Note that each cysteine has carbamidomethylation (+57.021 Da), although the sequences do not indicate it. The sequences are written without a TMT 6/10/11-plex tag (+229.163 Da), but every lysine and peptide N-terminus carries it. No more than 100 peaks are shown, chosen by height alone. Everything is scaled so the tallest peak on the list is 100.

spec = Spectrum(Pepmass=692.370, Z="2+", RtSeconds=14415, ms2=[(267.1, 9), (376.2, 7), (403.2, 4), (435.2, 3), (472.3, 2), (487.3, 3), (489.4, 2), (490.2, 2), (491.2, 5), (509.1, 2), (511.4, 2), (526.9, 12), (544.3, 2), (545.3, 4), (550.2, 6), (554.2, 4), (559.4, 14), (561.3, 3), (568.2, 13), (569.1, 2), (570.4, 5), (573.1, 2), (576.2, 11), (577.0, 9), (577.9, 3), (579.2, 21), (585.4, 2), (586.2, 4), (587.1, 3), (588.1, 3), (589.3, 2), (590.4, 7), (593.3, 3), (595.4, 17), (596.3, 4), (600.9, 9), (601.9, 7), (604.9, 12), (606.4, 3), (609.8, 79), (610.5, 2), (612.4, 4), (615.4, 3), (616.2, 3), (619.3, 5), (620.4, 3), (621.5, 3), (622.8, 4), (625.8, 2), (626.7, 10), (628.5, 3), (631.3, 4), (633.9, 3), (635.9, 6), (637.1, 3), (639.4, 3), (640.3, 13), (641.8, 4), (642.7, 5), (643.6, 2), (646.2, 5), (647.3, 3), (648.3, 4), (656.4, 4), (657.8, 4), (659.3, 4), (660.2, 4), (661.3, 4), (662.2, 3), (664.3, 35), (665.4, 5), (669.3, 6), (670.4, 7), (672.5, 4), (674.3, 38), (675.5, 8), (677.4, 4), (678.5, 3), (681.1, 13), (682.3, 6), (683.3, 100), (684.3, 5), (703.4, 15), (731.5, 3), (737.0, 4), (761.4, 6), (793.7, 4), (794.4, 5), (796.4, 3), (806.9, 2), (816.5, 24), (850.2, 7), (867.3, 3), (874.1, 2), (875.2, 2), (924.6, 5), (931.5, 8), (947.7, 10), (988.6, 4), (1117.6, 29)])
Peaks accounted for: 267.1 = y2 | 568.2 = y5 | 794.4 = y7 | 491.2 = b3 | 590.4 = b4 | 703.4 = b5 | 816.5 = b6 | 931.5 = b7 | 988.6 = b8 | 1117.6 = b9 | 435.2 = y4-18 | 550.2 = y5-18 | 683.3 = p-18^2 | 569.1 = y5+i
Likeliest peptide: GGFVLLDGETF
Match probability: 99%
PTMs: only the fixed ones; Backbone bonds with an ion: 7 of 10; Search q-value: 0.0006; Protein's organism: Rattus norvegicus; Residues the ladder does not order: G1-F3, T10-F11

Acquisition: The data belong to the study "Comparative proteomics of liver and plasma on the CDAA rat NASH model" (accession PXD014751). In terms of species, the sample is from Rattus norvegicus. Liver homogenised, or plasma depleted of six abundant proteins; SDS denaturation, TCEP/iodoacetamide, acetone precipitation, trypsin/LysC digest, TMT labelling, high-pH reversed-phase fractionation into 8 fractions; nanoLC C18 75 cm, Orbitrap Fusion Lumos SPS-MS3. The digesting enzyme was trypsin. The instrument was Orbitrap Fusion Lumos, and the fragmentation method was CID. MS2 resolution: low (0.5 m/z tolerance).